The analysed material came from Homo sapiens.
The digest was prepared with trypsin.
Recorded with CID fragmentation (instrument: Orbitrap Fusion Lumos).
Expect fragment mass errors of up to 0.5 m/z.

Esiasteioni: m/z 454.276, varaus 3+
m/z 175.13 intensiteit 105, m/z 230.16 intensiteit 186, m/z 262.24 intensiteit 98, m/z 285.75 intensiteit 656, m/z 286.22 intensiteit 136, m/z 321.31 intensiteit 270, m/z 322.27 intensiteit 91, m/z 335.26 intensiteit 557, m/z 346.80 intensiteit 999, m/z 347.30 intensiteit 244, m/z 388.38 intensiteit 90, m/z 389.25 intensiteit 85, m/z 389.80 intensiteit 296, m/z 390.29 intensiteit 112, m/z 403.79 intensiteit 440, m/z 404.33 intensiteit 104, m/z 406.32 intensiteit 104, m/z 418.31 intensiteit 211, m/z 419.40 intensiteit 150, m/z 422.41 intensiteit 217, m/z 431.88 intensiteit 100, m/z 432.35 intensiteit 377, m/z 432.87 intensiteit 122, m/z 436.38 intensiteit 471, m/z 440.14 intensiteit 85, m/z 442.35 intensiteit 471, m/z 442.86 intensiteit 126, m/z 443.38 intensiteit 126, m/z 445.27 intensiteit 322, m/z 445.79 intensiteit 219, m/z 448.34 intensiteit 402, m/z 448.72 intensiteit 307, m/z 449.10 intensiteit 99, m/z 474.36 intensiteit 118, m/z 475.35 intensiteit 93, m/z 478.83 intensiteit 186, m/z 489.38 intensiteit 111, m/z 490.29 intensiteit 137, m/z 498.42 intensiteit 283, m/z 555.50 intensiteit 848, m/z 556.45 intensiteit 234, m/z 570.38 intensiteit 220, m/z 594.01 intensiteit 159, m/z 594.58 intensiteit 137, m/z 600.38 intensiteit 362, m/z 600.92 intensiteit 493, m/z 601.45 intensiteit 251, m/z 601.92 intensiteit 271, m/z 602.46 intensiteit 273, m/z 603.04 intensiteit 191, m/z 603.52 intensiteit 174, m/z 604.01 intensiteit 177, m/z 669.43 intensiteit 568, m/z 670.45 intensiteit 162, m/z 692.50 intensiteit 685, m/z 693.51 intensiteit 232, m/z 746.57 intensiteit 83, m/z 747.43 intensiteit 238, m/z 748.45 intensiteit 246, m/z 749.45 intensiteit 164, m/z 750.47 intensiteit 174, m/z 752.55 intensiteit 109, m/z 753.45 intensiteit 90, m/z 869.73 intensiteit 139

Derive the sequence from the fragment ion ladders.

The precursor at m/z 454.276 with charge 3+ has a neutral mass of 1359.806 Da.

Here is the y series, read from the C-terminus and starting from water plus a proton (19.018):
y1 175.13: +156.11 = R
y? 498.42: +323.29 = a mass that would fit C(+57.02) + Y, or H + W
y? 555.50: +57.08 = G
y? 692.50: +137.00 = H
Gap between the last y ion and the whole peptide (MH+): 668.31 = unidentified residues

b-ion series, N-terminus onward, starting at 1.007 (a proton):
b1 442.35: +441.34 = H with the terminal +304.21
b2 570.38: +128.03 = Q
b3 669.43: +99.05 = V

That gives (+304.21)-HQVHG(323.29 Da)R; these steps do not settle the rest.

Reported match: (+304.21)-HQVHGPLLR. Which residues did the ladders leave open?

323.29 Da is PLL, whose residues add up to 323.221.
Peptide mass: 1359.806 Da (calculated).

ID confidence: very strong, 99%
What each peak is:
ion	m/z
y1	175.13
b2^2	285.75
b3^2	335.26
y6^2	346.80
b4^2	403.79
b5^2	432.35
b1	442.35
precursor-H2O^3	448.34
y4	498.42
y5	555.50
y5 isotope	556.45
b2	570.38
b8^2	594.01
b3	669.43
b3 isotope	670.45
y6	692.50
y6 isotope	693.51